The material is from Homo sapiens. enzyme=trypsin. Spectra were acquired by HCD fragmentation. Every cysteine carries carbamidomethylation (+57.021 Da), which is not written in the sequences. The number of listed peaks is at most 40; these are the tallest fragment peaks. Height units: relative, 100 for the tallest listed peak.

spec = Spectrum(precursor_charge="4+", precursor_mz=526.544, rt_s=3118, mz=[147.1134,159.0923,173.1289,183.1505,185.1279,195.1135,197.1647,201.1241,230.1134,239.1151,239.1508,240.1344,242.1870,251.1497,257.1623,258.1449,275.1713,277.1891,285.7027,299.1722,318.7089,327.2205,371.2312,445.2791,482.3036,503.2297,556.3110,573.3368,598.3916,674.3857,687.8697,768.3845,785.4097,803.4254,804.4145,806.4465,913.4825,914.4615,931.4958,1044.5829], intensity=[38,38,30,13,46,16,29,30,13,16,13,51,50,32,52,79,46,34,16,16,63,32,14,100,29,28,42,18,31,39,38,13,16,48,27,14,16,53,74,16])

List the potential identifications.
* KLKEVMDSLKQETQGLQK (prob. 99%)

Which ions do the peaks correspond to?
147.1134  y_1
275.1713  y_2
445.2791  y_4
573.3368  y_5
674.3857  y_6
803.4254  y_7
687.8697  y_12 2+
242.1870  b_2
598.3916  b_5
931.4958  b_8
1044.5829  b_9
257.1623  y_2-H2O
258.1449  y_2-NH3
371.2312  y_3-NH3
556.3110  y_5-NH3
785.4097  y_7-H2O
482.3036  b_4-NH3
913.4825  b_8-H2O
914.4615  b_8-NH3
173.1289  int(SL-CO)
201.1241  int(SL)
230.1134  int(TQ)
299.1722  int(QGL)